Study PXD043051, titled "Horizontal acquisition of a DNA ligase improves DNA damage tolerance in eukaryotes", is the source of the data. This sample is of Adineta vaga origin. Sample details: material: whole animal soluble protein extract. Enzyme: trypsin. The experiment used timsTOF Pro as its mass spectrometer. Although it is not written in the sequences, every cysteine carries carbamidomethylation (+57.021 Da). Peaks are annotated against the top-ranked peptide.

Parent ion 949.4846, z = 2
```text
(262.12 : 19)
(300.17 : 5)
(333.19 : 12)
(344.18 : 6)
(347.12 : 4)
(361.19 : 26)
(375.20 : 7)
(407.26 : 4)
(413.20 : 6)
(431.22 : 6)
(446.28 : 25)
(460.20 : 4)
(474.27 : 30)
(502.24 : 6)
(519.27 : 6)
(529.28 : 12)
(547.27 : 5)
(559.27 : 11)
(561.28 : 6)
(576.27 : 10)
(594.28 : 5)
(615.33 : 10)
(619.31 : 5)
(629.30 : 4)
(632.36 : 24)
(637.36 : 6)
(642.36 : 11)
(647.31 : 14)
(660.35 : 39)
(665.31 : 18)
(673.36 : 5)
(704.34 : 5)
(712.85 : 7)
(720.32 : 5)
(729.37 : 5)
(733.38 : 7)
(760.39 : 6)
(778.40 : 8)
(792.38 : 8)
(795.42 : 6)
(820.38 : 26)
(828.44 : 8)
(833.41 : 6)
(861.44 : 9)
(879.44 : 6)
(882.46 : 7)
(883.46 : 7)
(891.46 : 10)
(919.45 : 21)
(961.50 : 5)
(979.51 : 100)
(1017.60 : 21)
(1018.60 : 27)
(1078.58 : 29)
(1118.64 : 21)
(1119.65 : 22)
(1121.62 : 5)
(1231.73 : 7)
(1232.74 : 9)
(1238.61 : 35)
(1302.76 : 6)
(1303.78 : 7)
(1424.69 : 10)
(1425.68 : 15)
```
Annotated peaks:
| m/z | ion |
|---|---|
| 407.26 | y3 |
| 637.36 | y5 |
| 795.42 | y7 |
| 882.46 | y8 |
| 979.51 | y9 |
| 1078.58 | y10 |
| 1238.61 | y11 |
| 1424.69 | y12 |
| 712.85 | y12²⁺ |
| 262.12 | b3 |
| 361.19 | b4 |
| 474.27 | b5 |
| 660.35 | b6 |
| 820.38 | b7 |
| 919.45 | b8 |
| 778.40 | y7-NH3 |
| 961.50 | y9-H2O |
| 704.34 | y12-NH3²⁺ |
| 760.39 | y13-H2O²⁺ |
| 883.46 | y15-H2O²⁺ |
| 333.19 | a4 |
| 446.28 | a5 |
| 632.36 | a6 |
| 792.38 | a7 |
| 891.46 | a8 |
| 300.17 | int. LW |
| 347.12 | int. WC |
| 460.20 | int. LWC |
| 559.27 | int. VLWC |
Top candidate: GGFVLWCVPSSATEFIK (confidence 99%)
Modifications: only the fixed ones | Neutral mass: 1896.955 Da | Order not shown by the fragments: G1-F3, S11-A12, T13-E14, F15-K17